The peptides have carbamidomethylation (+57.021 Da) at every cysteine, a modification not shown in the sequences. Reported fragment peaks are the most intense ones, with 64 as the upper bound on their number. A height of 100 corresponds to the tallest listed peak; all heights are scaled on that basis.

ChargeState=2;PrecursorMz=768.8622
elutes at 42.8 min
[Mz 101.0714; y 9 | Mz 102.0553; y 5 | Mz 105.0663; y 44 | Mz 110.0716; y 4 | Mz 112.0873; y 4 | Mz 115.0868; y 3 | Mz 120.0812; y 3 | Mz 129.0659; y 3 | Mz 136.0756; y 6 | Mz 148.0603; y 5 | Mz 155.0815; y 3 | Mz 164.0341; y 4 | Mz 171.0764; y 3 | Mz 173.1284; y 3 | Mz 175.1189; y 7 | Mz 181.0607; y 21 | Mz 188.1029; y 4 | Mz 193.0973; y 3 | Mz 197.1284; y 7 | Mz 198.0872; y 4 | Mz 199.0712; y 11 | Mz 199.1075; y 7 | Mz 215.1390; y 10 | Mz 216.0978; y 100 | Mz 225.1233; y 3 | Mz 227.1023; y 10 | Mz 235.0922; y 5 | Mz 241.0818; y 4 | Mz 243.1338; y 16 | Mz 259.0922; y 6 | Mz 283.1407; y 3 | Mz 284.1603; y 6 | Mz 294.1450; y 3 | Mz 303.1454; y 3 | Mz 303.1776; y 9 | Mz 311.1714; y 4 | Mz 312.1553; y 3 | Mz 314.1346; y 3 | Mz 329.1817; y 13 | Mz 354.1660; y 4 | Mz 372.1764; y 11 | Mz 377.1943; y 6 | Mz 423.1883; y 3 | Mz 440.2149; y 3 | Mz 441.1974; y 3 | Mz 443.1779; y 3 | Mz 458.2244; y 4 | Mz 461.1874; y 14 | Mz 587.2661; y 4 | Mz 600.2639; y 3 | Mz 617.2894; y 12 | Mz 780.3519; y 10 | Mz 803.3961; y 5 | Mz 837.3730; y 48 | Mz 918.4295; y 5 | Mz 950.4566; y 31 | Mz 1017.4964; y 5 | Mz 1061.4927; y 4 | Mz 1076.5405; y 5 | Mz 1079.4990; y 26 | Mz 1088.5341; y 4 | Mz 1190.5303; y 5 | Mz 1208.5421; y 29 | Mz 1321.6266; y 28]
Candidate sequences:
- SQLEELGYRPESE 99%
Mods: none
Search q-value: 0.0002
From protein: GTPase Era (era, Q31RX7)
Location: 299-311
Species: Synechococcus elongatus
Ions assigned:
101.0714,imm Q
102.0553,imm E
112.0873,imm R-NH3
136.0756,imm Y
148.0603,y(1)+
188.1029,a(2)+
198.0872,b(2)-H2O+
199.0712,b(2)-NH3+
199.1075,internal PE-CO
215.1390,internal LE-CO
216.0978,b(2)+
225.1233,internal LE-H2O
227.1023,internal PE
235.0922,y(2)+
241.0818,internal EE-H2O
243.1338,internal LE
259.0922,internal EE
311.1714,b(3)-H2O+
312.1553,b(3)-NH3+
314.1346,internal PES
329.1817,b(3)+
354.1660,internal LEE-H2O
372.1764,internal LEE
377.1943,internal GYR
440.2149,b(4)-H2O+
441.1974,b(4)-NH3+
443.1779,y(4)-H2O+
458.2244,b(4)+
461.1874,y(4)+
587.2661,b(5)+
600.2639,y(5)-NH3+
617.2894,y(5)+
780.3519,y(6)+
837.3730,y(7)+
950.4566,y(8)+
1061.4927,y(9)-H2O+
1076.5405,b(9)+
1079.4990,y(9)+
1190.5303,y(10)-H2O+
1208.5421,y(10)+
1321.6266,y(11)+

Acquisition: The sample was prepared from Synechococcus elongatus PCC 7942 = FACHB-805. Conditions of this sample: strain: PCC 7942; material: isolated thylakoid membranes; genotype: wild type; medium: BG11; treatment: growth light (40 µmol photons m-2 s-1); time: 14 days. The protein sample was treated with trypsin for digestion. Mass spectrometer used: Q Exactive.